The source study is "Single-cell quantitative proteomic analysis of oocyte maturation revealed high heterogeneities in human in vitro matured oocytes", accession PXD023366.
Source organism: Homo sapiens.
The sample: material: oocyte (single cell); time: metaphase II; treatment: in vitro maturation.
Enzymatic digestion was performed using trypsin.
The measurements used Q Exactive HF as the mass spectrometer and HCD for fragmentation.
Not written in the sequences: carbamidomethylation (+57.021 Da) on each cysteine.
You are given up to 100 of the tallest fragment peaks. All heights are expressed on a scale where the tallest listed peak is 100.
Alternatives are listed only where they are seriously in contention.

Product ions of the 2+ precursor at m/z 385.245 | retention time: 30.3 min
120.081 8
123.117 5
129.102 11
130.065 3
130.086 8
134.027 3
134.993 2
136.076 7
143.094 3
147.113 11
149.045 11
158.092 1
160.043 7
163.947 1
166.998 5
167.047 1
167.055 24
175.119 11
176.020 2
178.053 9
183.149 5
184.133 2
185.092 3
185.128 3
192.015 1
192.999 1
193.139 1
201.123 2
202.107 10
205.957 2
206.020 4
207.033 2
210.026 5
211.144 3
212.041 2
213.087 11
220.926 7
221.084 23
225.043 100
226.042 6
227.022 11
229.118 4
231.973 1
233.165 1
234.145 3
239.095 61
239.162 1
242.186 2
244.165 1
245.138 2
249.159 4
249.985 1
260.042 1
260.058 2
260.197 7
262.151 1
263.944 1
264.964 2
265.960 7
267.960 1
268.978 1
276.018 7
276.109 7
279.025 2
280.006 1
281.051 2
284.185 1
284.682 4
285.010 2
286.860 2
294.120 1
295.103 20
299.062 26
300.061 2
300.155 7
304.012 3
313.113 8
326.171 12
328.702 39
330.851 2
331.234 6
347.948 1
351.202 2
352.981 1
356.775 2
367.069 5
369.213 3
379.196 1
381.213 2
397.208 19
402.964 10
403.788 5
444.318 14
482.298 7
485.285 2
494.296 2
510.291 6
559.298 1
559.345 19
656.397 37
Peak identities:
y(1)+ +K	147.113
y(2)+ +L	260.197
y(3)+ +A	331.234
y(4)+ +L	444.318
y(5)+ +D	559.345
y(6)+ +P	656.397
y(6)++	328.702
b(2)+ +LP	211.144
b(3)+ +D	326.171
b(5)+ +LA	510.291
y(1)-H2O+	129.102
y(1)-NH3+	130.086
y(2)-H2O+	242.186
a(2)+	183.149
a(5)+	482.298
internal DLA	300.155
internal PDLA	397.208
Peptide call: LPDLALK
Confidence in the match: 99%
Other possibilities: none
Modifications: none; Molecular formula: C36H64N8O10; Intensity explained: 29%; Backbone bonds with an ion: 6 of 6; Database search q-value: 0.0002; Protein: F-box/WD repeat-containing protein 12 (FBXW12, Q6X9E4); Species: Homo sapiens